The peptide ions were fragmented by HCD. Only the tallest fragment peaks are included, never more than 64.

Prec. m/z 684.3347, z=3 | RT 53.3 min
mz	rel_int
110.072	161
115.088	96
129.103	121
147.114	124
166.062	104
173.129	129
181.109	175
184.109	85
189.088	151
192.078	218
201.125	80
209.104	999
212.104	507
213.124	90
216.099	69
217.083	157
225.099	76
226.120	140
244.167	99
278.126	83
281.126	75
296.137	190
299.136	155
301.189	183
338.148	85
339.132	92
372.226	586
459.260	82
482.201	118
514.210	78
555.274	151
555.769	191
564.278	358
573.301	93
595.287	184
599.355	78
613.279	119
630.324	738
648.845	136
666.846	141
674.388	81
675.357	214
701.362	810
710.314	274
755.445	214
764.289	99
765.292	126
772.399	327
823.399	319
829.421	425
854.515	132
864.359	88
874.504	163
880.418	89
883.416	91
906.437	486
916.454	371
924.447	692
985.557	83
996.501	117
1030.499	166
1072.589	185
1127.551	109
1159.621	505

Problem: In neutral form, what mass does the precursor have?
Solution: 2049.982 Da, from (m/z − 1.00728) × 3.

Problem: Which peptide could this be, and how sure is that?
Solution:
#1 SEGAHLDITPNSGAAGNSAGPK - 99%

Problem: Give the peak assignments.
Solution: [(110.072, "imm. H"), (129.103, "y1-H2O+"), (147.114, "y1+"), (181.109, "AH-CO internal"), (184.109, "PN-CO internal"), (189.088, "a2+"), (209.104, "AH internal"), (212.104, "PN internal"), (216.099, "SGA internal"), (217.083, "b2+"), (226.120, "AGP internal"), (244.167, "y2+"), (281.126, "PNS-H2O internal"), (299.136, "PNS internal"), (301.189, "y3+"), (372.226, "y4+"), (459.260, "y5+"), (482.201, "b5+"), (555.274, "y13-H2O++"), (555.769, "y13-NH3++"), (564.278, "y13++"), (573.301, "y6+"), (595.287, "b6+"), (630.324, "y7+"), (701.362, "y8+"), (710.314, "b7+"), (772.399, "y9+"), (823.399, "b8+"), (829.421, "y10+"), (906.437, "b9-H2O+"), (916.454, "y11+"), (924.447, "b9+"), (1030.499, "y12+"), (1127.551, "y13+")]